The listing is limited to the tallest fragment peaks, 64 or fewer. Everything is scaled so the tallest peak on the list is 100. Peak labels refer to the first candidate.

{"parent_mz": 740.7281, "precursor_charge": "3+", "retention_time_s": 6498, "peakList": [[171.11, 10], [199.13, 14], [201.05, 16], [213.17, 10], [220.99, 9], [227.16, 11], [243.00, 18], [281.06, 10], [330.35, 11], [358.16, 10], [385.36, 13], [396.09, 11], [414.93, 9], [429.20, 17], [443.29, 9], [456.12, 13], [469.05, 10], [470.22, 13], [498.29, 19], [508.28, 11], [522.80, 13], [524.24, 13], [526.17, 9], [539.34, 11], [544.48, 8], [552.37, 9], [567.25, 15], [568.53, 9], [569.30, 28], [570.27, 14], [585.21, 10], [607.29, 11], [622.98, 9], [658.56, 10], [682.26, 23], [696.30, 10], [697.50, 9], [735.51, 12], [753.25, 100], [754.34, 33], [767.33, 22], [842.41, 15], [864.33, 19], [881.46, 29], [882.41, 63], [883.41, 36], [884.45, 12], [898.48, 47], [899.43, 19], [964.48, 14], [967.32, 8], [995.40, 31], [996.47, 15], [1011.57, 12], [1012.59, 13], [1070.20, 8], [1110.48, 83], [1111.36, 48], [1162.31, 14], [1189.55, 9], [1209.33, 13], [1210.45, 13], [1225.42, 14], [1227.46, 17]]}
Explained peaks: [(567.25, "y5"), (696.30, "y6"), (753.25, "y7"), (882.41, "y8"), (995.40, "y9"), (498.29, "y9 2+"), (1209.33, "y11"), (227.16, "b2"), (470.22, "b4"), (569.30, "b5"), (682.26, "b6"), (898.48, "b8"), (1011.57, "b9"), (1225.42, "b11"), (243.00, "y2-NH3"), (864.33, "y8-H2O"), (881.46, "b8-NH3"), (199.13, "a2"), (1110.48, "y10 or b10"), (570.27, "b5 isotope"), (754.34, "y7 isotope"), (883.41, "y8 isotope"), (899.43, "b8 isotope"), (996.47, "y9 isotope")]
Leading candidate: LLENVISELVDLEGEYSGLK (confidence 0.99)
Molecular formula: C99H162N22O35 | Share of listed intensity explained: 58% | Backbone bonds with an ion: 11 of 19 | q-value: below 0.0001 | Source protein: M18 family aminopeptidase (HMPREF0389_00449, D6GS92) | Residues: 300-319 | Species: Filifactor alocis

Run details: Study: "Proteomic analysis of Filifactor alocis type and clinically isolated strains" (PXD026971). The origin of the sample is Filifactor alocis. The study compares the whole proteomes of a Filifactor alocis reference strain and nine clinical oral isolates by label-free quantification, in triplicate cultures per strain. Strains carrying the RTX toxin gene ftxA are compared with strains lacking it. Sample conditions: material: cells; medium: fastidious anaerobe agar; time: 3 days; extract: tryptic digest (PreOmics iST). The peptides result from digestion with trypsin. The peptide ions were fragmented by HCD; the mass spectrometer was Orbitrap Fusion. MS2 resolution: low (0.5 m/z tolerance).